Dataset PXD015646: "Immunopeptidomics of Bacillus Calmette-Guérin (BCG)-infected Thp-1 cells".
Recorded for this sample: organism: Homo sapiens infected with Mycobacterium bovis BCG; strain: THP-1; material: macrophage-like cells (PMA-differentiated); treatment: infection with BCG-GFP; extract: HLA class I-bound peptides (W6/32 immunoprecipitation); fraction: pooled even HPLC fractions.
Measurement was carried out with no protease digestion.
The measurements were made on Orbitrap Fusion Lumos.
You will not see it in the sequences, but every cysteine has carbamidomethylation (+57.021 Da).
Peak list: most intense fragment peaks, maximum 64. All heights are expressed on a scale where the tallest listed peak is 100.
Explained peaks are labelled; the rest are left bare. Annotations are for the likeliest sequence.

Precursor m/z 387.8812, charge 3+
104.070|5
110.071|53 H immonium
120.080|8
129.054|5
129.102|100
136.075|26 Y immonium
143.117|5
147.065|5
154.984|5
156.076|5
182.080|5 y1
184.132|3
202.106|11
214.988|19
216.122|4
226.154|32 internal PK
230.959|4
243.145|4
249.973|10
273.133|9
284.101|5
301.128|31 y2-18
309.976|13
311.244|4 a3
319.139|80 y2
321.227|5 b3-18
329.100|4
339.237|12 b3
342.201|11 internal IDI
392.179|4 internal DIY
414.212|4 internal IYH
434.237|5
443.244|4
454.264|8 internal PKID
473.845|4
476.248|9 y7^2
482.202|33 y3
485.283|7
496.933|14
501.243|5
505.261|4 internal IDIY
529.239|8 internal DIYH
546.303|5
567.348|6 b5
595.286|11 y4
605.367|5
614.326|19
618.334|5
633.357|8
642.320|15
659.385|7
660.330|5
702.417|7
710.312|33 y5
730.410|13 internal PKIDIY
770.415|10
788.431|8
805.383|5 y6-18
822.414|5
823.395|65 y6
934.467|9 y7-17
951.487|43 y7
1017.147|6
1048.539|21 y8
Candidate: IPKIDIYHY
Conf.: near certain
Chemical formula: C57H84N12O14
Precursor mass error: -1.1 ppm
Matched intensity: 59%
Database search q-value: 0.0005
Source protein: Protein argonaute-2 (AGO2, Q9UKV8)
Position in protein: 49-57